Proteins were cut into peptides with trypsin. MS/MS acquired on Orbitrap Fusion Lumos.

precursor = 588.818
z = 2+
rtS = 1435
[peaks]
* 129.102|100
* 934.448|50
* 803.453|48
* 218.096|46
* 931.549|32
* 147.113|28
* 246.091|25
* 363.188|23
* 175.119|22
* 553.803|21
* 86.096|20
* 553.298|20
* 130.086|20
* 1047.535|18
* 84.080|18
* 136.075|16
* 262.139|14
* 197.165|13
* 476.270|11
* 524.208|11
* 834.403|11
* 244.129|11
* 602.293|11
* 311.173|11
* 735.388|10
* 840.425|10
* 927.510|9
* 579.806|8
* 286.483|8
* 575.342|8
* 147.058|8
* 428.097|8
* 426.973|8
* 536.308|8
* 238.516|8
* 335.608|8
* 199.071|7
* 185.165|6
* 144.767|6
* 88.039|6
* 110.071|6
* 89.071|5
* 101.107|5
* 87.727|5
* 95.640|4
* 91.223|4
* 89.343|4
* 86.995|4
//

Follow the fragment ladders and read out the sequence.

Charge 2+ and m/z 588.818 put the neutral mass of the precursor at 1175.621 Da.

From the C-terminus, the y series, with water plus one proton (19.018) as its origin:
y1 147.113: +128.095 = K
y2 262.139: +115.026 = D
y3 363.188: +101.049 = T
y4 476.270: +113.082 = L/I
y5 575.342: +99.072 = V
y7 803.453: +228.111 = a gap that could be D + L/I, or E + V, or M + P
y8 931.549: +128.096 = K
The last y ion falls 245.08 short of MH+, which corresponds to a gap that could be M + N

Reading from the N-terminal end, the b series starts at a proton (1.007):
b2 246.091: +245.084 = a gap that could be M + N
b 602.293: +356.202 = an open gap

These steps get as far as [245.084]K[228.111]VLTDK, leaving the gaps open. Each L may be isoleucine.

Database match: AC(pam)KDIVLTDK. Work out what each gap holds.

AC(pam) weighs 245.083, for the gap of 245.084.
DI weighs 228.111, for the gap of 228.111.
Calculated mass 1175.622 Da; observed 1175.621 Da.

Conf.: 0.90
Matched peaks:
  84.080 K-NH3 immonium
  86.096 L/I immonium
  88.039 D immonium
  101.107 K immonium
  129.102 y1-H2O
  130.086 y1-NH3
  147.113 y1
  218.096 a2
  244.129 y2-H2O
  246.091 b2
  262.139 y2
  363.188 y3
  476.270 y4
  553.298 y9^2
  553.803 y9^2 13C
  575.342 y5
  579.806 precursor-H2O^2
  602.293 b5
  803.453 y7
  931.549 y8